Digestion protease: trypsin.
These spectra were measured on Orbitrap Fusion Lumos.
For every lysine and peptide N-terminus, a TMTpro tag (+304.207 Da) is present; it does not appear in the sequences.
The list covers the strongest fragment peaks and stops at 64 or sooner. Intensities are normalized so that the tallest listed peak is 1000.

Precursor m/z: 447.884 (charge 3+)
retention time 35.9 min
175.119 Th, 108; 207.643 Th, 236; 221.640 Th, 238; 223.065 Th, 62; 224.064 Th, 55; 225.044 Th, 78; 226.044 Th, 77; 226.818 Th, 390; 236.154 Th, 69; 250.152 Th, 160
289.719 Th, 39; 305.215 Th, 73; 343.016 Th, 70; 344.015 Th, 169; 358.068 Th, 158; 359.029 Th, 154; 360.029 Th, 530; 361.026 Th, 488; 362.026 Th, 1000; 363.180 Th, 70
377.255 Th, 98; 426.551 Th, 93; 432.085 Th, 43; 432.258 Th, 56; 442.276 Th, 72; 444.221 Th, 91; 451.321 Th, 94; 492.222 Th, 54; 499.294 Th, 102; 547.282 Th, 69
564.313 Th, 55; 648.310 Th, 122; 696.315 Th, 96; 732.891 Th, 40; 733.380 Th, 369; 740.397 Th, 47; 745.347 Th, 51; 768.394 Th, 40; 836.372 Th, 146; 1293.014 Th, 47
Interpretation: HGM(+15.99)GFEGMR
Conf.: 0.90
Could also be: none in contention
Modifications: oxidation on M3; Molecular formula: C50[13C]7H89N15[15N]2O16S2; Bonds covered: 6 of 8; Order not fixed by the main ion series: G4-F5, G7-M8
Peak annotations: 175.119 (y1+); 221.640 (b1++); 250.152 (b2++); 305.215 (cleaved tag); 363.180 (y3+); 426.551 (precursor-CH4SO+++); 442.276 (b1+); 492.222 (y4+); 499.294 (b2+); 696.315 (y6+); 836.372 (y8-CH4SO+)